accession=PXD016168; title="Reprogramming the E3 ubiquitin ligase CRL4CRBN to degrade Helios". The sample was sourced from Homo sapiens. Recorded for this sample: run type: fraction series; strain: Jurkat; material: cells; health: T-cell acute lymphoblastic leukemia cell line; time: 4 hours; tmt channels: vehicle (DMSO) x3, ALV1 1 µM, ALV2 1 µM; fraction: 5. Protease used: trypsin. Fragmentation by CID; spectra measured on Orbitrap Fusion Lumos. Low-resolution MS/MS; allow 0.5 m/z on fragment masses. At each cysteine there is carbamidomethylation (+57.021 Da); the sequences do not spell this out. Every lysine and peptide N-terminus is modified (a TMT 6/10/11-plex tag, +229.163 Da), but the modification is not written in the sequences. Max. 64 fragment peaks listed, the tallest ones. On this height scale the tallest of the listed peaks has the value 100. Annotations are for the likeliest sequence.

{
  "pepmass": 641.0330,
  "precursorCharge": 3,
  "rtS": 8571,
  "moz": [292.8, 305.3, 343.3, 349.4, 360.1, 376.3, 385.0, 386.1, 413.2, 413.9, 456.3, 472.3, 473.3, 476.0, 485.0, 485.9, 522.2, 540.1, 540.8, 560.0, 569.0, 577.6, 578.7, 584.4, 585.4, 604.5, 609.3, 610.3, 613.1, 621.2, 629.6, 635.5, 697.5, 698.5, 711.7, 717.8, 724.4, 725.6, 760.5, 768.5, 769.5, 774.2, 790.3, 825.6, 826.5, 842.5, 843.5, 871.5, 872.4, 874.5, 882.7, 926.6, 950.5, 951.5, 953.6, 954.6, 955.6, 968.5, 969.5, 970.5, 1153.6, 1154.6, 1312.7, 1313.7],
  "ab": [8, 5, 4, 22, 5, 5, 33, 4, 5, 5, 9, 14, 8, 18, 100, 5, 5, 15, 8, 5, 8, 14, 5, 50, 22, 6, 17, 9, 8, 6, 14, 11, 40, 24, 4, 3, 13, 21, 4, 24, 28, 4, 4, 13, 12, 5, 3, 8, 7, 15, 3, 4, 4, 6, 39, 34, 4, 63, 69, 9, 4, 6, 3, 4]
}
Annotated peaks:
* 485.0 = y8++
* 968.5 = y8
* 584.4 = b3
* 697.5 = b4
* 953.6 = b7
* 768.5 = b5
* 585.4 = b3 M+1
* 349.4 = b4++
* 725.6 = b11++
* 476.0 = y8-H2O++
* 609.3 = y5
* 472.3 = y4
* 577.6 = y10++
* 724.4 = y6
* 825.6 = b6
* 456.3 = b2
* 610.3 = y5 M+1
* 613.1 = y11++
* 871.5 = y7
* 951.5 = y8-NH3
* 305.3 = y5++
* 1153.6 = y10
* 950.5 = y8-H2O
* 343.3 = b1
* 1312.7 = b10
First choice: ILQLAGQPFDHSPIR (near certain)
PTMs: only the fixed ones | Monoisotopic mass: 1920.0784 Da | Share of listed intensity explained: 57% | From protein: Period circadian protein homolog 1 (PER1, O15534) | Organism: Homo sapiens | Residues whose order the peaks leave open: S12-R15